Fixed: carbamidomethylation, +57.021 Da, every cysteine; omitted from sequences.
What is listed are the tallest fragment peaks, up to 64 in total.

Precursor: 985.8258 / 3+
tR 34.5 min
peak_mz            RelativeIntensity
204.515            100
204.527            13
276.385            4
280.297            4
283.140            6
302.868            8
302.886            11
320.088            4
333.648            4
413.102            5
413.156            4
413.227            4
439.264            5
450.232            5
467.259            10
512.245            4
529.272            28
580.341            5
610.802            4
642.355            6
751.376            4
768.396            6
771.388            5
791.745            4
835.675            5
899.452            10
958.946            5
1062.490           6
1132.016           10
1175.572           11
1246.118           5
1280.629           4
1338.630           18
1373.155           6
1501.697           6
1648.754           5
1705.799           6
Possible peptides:
1) LPANALLGEENKGFYYLM(diox)QELPQER	fairly high, 90%
Modified residues: dioxidation on M18
Calculated mass: 2954.4484 Da
Error: +2.4 ppm
From protein: Long-chain specific acyl-CoA dehydrogenase, mitochondrial (Acadl, P51174)
Position in protein: 268-292
Protein's organism: Mus musculus
Residues the ladder does not order: L1-P2, A3-N4, G8-K12, P22-R25
Annotation:
- 283.140: int. PAN
- 439.264: a5
- 450.232: y7²⁺
- 467.259: b5
- 512.245: y4-NH3
- 529.272: y4
- 580.341: b6
- 642.355: y5
- 771.388: y6
- 899.452: y7
- 1062.490: y8
- 1132.016: y18²⁺
- 1175.572: y9
- 1280.629: y21²⁺
- 1338.630: y10
- 1373.155: y23²⁺
- 1501.697: y11
- 1648.754: y12
- 1705.799: y13

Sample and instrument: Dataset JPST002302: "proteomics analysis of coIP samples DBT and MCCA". The biological source of the sample is Mus musculus. Conditions of this sample: treatment: anti-MCCA antibody pull-down. Proteolytic enzyme: trypsin. Mass spectrometer: Q Exactive. Fragmentation method: HCD.